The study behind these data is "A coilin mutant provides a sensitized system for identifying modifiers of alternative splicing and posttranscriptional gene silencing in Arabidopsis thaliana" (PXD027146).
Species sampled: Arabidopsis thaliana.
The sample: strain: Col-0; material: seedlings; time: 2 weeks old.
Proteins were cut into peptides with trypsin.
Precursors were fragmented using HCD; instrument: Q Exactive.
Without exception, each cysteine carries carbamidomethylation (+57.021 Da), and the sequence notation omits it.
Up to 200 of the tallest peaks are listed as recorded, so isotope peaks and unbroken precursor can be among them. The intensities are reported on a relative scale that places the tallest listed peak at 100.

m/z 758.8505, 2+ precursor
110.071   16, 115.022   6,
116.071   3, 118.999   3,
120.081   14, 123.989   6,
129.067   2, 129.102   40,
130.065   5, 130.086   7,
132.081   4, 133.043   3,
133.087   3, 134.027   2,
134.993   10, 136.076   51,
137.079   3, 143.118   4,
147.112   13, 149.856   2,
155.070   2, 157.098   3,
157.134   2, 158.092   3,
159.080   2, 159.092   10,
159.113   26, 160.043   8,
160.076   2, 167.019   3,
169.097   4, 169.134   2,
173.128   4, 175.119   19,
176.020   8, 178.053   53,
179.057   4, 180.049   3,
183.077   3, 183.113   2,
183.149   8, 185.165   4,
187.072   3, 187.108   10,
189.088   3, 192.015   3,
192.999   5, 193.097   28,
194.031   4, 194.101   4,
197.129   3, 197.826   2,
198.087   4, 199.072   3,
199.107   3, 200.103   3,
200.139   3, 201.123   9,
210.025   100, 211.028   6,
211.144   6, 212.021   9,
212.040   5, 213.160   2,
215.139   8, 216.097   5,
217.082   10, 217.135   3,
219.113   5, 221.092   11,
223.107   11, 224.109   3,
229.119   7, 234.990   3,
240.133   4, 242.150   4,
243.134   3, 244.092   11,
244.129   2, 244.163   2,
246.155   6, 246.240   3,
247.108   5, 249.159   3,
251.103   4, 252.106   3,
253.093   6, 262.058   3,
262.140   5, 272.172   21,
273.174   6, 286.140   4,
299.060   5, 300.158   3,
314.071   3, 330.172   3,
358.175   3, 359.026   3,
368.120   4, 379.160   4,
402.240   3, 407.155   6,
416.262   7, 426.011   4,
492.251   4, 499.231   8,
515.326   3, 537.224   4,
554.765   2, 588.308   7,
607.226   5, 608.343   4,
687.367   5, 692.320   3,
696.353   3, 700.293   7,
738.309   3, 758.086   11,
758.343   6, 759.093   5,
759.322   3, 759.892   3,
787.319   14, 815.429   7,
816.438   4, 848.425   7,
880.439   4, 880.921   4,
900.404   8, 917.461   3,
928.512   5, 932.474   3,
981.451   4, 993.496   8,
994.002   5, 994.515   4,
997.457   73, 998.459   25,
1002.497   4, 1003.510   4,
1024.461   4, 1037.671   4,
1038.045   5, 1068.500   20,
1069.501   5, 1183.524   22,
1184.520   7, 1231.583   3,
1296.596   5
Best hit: GYIDAPLSYCMAR [0.99]
Mods: only the fixed ones
Bond coverage: 10 of 12
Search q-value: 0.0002
Annotation:
m/z 175.119: y1 +R
m/z 246.155: y2 +A
m/z 537.224: y4 +CM
m/z 700.293: y5 +Y
m/z 787.319: y6 +S
m/z 900.404: y7 +L
m/z 997.457: y8 +P
m/z 499.231: y8(2+)
m/z 1068.500: y9 +A
m/z 1183.524: y10 +D
m/z 1296.596: y11 +I
m/z 221.092: b2 +GY
m/z 158.092: y1-17
m/z 193.097: a2
m/z 133.043: imm. C(cam)
m/z 136.076: imm. Y
m/z 137.079: imm. Y M+1
m/z 194.101: a2 M+1
m/z 998.459: y8 M+1
m/z 1069.501: y9 M+1
m/z 1184.520: y10 M+1